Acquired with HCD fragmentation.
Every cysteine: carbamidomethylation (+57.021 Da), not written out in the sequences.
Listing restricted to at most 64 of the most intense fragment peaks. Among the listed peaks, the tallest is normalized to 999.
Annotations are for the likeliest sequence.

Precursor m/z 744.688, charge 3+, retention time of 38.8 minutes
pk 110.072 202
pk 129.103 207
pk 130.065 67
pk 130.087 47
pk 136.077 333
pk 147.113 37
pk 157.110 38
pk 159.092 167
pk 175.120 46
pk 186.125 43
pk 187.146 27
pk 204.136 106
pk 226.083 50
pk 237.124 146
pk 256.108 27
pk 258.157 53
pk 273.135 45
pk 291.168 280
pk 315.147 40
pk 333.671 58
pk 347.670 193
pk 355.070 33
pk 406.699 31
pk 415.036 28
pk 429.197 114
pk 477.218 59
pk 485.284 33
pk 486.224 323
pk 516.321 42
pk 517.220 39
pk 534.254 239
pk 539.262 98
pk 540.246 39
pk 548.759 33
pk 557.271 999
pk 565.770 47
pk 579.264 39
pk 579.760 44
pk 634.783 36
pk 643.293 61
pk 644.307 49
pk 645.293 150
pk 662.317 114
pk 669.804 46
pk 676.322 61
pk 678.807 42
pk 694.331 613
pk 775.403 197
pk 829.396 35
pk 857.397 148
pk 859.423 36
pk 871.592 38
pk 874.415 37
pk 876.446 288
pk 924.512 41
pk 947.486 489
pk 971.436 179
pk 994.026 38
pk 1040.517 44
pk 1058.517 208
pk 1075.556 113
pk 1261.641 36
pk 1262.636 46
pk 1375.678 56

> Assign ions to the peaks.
[(110.07, "immonium H"), (129.10, "y1-H2O"), (130.09, "y1-NH3"), (136.08, "immonium Y"), (147.11, "y1"), (159.09, "immonium W"), (186.13, "y2-H2O"), (204.14, "y2"), (258.16, "b2"), (291.17, "y3"), (315.15, "int(WQ)"), (347.67, "b6++"), (429.20, "b7++"), (477.22, "b8-H2O++"), (486.22, "b8++"), (517.22, "y5-NH3"), (534.25, "y5"), (539.26, "b5-H2O"), (540.25, "b5-NH3"), (557.27, "b5"), (579.26, "b9++"), (579.76, "b9++ iso1"), (634.78, "b10-NH3++"), (643.29, "b10++"), (644.31, "y6-H2O"), (645.29, "y6-NH3"), (662.32, "y6"), (669.80, "b11-H2O++"), (676.32, "b6-H2O"), (678.81, "b11++"), (694.33, "b6"), (775.40, "y7"), (829.40, "y14-H2O++"), (857.40, "b7"), (859.42, "y8-NH3"), (876.45, "y8"), (947.49, "y9"), (971.44, "b8"), (1058.52, "y10-NH3"), (1075.56, "y10"), (1261.64, "y11"), (1262.64, "y11 iso1"), (1375.68, "y12")]

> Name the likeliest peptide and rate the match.
RTPSDHYNWQATLQNESGK
Certainty: secure

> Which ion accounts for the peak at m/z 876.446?
The peak at m/z 876.446 is y8: the last 8 residues (TLQNESGK), charge 1+.

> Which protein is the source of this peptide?
Protein-glutamine gamma-glutamyltransferase 4 (TGM4, P49221), residues 81 to 99.

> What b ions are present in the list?
b2, b5, b6, b7, b8, b9, b10 and b11.

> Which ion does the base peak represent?
What appears at m/z 557.271 is b5, namely the first 5 residues (RTPSD), charge 1+.